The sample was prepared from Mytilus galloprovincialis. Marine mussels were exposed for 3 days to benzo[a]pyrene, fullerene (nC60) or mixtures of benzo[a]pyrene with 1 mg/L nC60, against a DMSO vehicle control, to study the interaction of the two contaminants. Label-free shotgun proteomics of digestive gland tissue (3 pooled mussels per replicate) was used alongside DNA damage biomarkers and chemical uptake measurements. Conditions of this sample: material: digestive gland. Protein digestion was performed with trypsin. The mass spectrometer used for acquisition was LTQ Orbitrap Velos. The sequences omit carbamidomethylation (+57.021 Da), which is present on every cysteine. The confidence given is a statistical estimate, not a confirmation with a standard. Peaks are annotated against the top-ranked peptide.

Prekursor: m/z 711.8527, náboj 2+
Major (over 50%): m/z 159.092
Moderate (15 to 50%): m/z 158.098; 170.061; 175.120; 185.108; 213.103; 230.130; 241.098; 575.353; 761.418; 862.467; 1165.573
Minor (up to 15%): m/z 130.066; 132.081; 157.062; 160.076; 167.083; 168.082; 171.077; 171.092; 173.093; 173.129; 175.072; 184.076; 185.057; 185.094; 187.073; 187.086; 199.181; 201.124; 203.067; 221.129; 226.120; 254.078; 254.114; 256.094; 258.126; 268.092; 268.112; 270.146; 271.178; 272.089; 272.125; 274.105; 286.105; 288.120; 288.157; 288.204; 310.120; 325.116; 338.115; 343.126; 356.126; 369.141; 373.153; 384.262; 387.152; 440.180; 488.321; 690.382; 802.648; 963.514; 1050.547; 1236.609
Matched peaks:
m/z 175.120: y1 +R
m/z 288.204: y2 +I
m/z 488.321: y4 +SL
m/z 575.353: y5 +S
m/z 690.382: y6 +D
m/z 761.418: y7 +A
m/z 862.467: y8 +T
m/z 963.514: y9 +T
m/z 1050.547: y10 +S
m/z 1165.573: y11 +D
m/z 1236.609: y12 +A
m/z 258.126: b2 +WA
m/z 373.153: b3 +D
m/z 271.178: y2-17
m/z 384.262: y3-17
m/z 230.130: a2
m/z 157.062: int SS-18
m/z 173.093: int TA
m/z 173.129: int SL-28
m/z 175.072: int SS
m/z 185.057: int DS-18
m/z 187.073: int AD
m/z 201.124: int SL
m/z 203.067: int DS
m/z 256.094: int ADS-18
m/z 270.146: int SSL-18
m/z 274.105: int ADS
m/z 288.120: int TAD
m/z 288.157: int SSL
m/z 159.092: W immonium
Ranked matches: {"WADSTTADSSLIR": "99%"}
Modifications: none
Calculated monoisotopic mass: 1421.6787 Da
Explained intensity: 56%
Protein: Mannose receptor, C type (MGAL_10B045901, A0A8B6HNG5)
Residues: 392-404
Precursor neutral mass: 1421.691 Da